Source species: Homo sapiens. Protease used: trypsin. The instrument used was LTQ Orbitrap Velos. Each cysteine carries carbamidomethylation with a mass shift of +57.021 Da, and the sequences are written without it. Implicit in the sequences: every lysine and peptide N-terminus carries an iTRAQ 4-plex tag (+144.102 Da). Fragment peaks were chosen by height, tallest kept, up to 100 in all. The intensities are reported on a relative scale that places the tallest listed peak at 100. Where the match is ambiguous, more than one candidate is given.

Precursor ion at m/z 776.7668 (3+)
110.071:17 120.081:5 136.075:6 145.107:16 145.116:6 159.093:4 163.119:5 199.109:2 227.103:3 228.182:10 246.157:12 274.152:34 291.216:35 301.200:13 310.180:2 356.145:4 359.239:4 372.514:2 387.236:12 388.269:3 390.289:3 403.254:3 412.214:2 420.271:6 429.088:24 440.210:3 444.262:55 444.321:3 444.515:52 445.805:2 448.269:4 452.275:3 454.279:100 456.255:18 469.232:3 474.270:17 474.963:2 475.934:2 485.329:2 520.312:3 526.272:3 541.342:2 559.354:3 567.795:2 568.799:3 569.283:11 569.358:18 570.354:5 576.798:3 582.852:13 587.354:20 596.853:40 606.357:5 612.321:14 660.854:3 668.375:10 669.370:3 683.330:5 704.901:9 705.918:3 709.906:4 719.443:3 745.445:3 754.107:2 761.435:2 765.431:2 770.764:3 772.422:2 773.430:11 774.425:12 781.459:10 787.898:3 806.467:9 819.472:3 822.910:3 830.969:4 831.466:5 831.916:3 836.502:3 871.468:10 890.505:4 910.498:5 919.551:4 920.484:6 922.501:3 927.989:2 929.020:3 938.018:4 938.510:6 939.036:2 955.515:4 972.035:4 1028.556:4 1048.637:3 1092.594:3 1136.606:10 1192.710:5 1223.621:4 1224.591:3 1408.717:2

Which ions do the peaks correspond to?
454.279 y2+, 596.853 b7++, 291.216 y1+, 274.152 b1+, 587.354 b4+, 456.255 b3-H2O+, 474.270 b3+, 145.107 cleaved tag, 387.236 b2+, 246.157 a1+, 774.425 b10++, 773.430 b5+, 668.375 y4+, 871.468 y11++, 1136.606 y8+, 781.459 y5+, 704.901 y9++, 920.484 b6+, 136.075 Imm-Y, 938.510 b13++ M+1, 420.271 int(FK), 120.081 Imm-F, 910.498 y6+, 683.330 int(PEELVD), 606.357 int(WFK), 831.466 b11++ M+1, 1192.710 b7+, 938.018 b13++, 159.093 Imm-W, 359.239 a2+, 830.969 b11++, 709.906 b9++, 356.145 int(PEE), 929.020 b13-H2O++, 745.445 a5+, 227.103 int(PE), 770.764 precursor-H2O+++, 719.443 int(LWFK), 568.799 y8++, 469.232 int(PEEL), 669.370 y4+ M+1, 559.354 a4+, 199.109 int(PE-CO), 765.431 b10-H2O++

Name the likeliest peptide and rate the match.
EISLWFKPEELVDYK - near certain, 99%